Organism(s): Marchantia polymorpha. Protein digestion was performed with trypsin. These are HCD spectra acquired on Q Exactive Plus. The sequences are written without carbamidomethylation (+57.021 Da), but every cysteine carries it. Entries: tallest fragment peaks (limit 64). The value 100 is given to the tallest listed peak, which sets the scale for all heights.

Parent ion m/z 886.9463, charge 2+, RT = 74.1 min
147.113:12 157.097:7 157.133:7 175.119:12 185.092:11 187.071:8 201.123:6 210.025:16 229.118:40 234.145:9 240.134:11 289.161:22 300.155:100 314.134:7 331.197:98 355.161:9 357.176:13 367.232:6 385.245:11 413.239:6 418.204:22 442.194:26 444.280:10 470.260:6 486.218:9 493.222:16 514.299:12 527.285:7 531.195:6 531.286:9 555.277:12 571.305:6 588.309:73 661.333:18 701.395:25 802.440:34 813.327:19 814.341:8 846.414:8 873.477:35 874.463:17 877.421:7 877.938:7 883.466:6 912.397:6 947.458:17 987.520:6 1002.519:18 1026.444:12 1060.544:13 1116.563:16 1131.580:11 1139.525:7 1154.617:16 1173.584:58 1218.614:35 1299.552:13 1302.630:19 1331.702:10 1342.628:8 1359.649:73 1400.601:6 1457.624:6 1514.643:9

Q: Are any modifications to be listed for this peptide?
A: Modified: yes (oxidation on M11).

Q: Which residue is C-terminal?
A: Arginine [R].

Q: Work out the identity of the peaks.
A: 157.097 a(2); 175.119 y(1); 185.092 b(2); 314.134 b(3); 442.194 b(4); 514.299 y(4); 527.285 a(5); 555.277 b(5); 846.414 y(7); 877.938 p-H2O++; 883.466 y(8)-CH4SO; 947.458 y(8); 1060.544 y(9); 1131.580 y(10); 1154.617 y(11)-CH4SO; 1218.614 y(11); 1331.702 y(12)

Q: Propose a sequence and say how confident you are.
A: {"SPEQISALTNM(+15.99)APLER": "98%"}
Probably mixed in: LDALGEGNEATIGLENR (2+), giving 229.118 b(2); 289.161 y(2); 300.155 b(3); 413.239 b(4); 418.204 y(3); 470.260 b(5); 531.286 y(4); 588.309 y(5); 701.395 y(6); 802.440 y(7); 873.477 y(8); 1002.519 y(9); 1116.563 y(10); 1173.584 y(11); 1302.630 y(12); 1359.649 y(13)